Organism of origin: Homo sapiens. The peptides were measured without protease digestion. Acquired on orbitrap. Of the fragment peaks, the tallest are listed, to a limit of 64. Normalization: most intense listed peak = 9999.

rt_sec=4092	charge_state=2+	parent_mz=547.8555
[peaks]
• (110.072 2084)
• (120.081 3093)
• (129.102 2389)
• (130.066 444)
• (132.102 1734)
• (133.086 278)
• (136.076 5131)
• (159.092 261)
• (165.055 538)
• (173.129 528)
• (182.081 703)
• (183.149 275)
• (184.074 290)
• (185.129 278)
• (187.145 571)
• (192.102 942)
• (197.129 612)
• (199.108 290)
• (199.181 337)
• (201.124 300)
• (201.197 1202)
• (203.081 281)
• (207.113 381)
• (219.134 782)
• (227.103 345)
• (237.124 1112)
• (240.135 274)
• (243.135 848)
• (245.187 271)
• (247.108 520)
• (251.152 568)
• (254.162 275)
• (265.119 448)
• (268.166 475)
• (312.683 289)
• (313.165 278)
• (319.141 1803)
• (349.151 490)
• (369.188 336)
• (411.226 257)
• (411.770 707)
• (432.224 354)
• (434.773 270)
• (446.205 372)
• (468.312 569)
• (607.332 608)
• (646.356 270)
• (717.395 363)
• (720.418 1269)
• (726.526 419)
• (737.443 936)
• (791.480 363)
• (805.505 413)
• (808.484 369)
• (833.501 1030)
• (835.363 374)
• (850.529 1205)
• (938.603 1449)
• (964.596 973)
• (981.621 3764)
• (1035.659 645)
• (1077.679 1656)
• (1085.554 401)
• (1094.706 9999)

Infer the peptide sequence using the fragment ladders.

For the precursor at m/z 547.8555 in charge state 2+, the neutral mass is 1093.696 Da.

We read the y series from the C-terminus, starting from water plus a proton (19.018):
y1 132.102: +113.084 = L/I
y2 245.187: +113.085 = L/I
y ion 726.526: +481.339 = a gap, not read here
y ion 938.603: +212.077 = maybe D + P; order not shown
What remains between the final y ion and the whole peptide (MH+)? 156.10 = R

The b ions, taken from the N-terminus, build up from a proton (1.007):
b2 254.162: +253.155 = maybe P + R; order not shown
b3 369.188: +115.026 = D
b ion 737.443: +368.255 = a gap, not read here
b ion 850.529: +113.086 = L/I
Difference between MH+ less water and the last b ion: 226.16 = possibly L/I + L/I

The complement of y 938.603 lies 97.05 from b 254.162: P

So far the sequence reads RPD[gap 368.255]LLL, with masses in place of the unread parts. Read L as L or I.

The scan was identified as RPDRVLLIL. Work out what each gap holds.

368.255 = RVL (calculated 368.254)
The whole peptide comes to 1093.697 Da, against 1093.696 measured.

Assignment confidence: secure
Peaks accounted for: 132.102 = y(1) | 245.187 = y(2) | 254.162 = b(2) | 312.683 = b(5)^2 | 369.188 = b(3) | 607.332 = b(5)-NH3 | 720.418 = b(6)-NH3 | 726.526 = y(6) | 737.443 = b(6) | 833.501 = b(7)-NH3 | 850.529 = b(7) | 938.603 = y(8) | 1094.706 = parent